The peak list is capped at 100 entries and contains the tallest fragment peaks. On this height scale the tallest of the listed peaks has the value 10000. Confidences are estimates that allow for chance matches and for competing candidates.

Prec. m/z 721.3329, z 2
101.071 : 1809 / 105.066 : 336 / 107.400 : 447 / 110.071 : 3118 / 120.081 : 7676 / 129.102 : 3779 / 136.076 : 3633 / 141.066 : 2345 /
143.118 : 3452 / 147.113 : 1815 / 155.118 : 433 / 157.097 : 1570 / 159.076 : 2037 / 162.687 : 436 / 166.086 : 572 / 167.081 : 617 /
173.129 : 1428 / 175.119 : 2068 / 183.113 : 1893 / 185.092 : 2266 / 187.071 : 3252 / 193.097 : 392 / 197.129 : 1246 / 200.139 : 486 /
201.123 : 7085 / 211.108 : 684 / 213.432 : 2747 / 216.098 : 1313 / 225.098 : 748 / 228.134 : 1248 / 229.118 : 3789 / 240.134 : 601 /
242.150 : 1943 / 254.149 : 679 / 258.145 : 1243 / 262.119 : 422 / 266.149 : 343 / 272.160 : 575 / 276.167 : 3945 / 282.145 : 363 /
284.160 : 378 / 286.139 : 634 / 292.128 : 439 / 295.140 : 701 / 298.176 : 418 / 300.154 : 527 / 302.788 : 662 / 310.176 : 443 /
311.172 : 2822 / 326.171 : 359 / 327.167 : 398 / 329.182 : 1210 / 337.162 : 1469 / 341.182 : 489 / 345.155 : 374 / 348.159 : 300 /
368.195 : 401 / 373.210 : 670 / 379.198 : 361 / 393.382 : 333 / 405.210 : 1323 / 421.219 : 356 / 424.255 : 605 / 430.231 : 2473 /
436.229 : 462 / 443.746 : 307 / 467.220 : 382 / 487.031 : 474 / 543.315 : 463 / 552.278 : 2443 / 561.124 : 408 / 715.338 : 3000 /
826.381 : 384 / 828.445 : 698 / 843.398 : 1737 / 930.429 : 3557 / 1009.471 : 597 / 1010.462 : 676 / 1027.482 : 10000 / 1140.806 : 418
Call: ADLDPSQYFETR
Confidence in the match: 99%
Modifications: none | Chemical formula: C63H92N16O23 | Calculated mass: 1440.6521 Da | Precursor mass error: -0.6 ppm | Backbone bonds with an ion: 10 of 11 | Source protein: Lysine--tRNA ligase, cytoplasmic (KRS1, P15180) | Position in protein: 66-77 | Species: Saccharomyces cerevisiae | Residues whose order the peaks leave open: A1-D2
Assignments: 101.071 [immonium Q], 120.081 [immonium F], 136.076 [immonium Y], 157.097 [int. PS-CO], 159.076 [a2], 167.081 [int. PS-H2O], 175.119 [y1], 185.092 [int. PS], 187.071 [b2], 201.123 [int. DL-CO], 216.098 [int. SQ], 229.118 [int. DL], 272.160 [a3], 276.167 [y2], 282.145 [b3-H2O], 292.128 [int. QY], 300.154 [b3], 326.171 [int. LDP], 405.210 [y3], 552.278 [y4], 715.338 [y5], 843.398 [y6], 930.429 [y7], 1009.471 [y8-H2O], 1010.462 [y8-NH3], 1027.482 [y8]

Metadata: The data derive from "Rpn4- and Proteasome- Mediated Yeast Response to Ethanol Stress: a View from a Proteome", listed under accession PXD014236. Source species: Saccharomyces cerevisiae. Recorded for this sample: medium: YPD. Protein cleavage by trypsin. Mass spectrometer used: Q Exactive HF.